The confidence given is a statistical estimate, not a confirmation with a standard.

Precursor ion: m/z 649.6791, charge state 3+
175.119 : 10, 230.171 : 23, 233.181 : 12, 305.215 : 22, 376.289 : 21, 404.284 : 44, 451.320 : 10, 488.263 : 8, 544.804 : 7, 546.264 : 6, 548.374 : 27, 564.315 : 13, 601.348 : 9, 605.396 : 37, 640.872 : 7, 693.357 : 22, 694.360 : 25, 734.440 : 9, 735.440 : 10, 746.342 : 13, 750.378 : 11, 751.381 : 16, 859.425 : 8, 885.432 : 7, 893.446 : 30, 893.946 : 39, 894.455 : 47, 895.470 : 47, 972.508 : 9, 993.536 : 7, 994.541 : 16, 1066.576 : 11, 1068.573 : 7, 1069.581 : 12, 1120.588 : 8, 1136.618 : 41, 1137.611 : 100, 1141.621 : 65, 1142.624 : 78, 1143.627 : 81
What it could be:
1. [+304.2071]-RQQEELLAEENQR | 90%
Modifications: a TMTpro tag on the N-terminus
Intensity explained: 9%
Backbone bonds with an ion: 5 of 12
Protein match: Plectin (PLEC, Q15149)
Position in protein: 2718-2730
Organism: Homo sapiens
Precursor neutral mass: 1946.015 Da
Order not fixed by the main ion series: R1-E5, A8-E9, E10-Q12
Peak annotations: 175.119 = y1, 305.215 = whole tag, 488.263 = b5^2, 544.804 = b6^2, 546.264 = y4, 601.348 = b7^2, 746.342 = y6, 859.425 = y7, 972.508 = y8

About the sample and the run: Organism: Homo sapiens. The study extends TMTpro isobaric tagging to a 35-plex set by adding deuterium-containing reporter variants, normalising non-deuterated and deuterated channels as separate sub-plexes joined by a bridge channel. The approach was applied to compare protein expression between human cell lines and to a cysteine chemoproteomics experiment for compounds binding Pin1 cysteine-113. Conditions of this sample: material: cells. The protein sample was treated with trypsin for digestion. Fragmentation mode: HCD.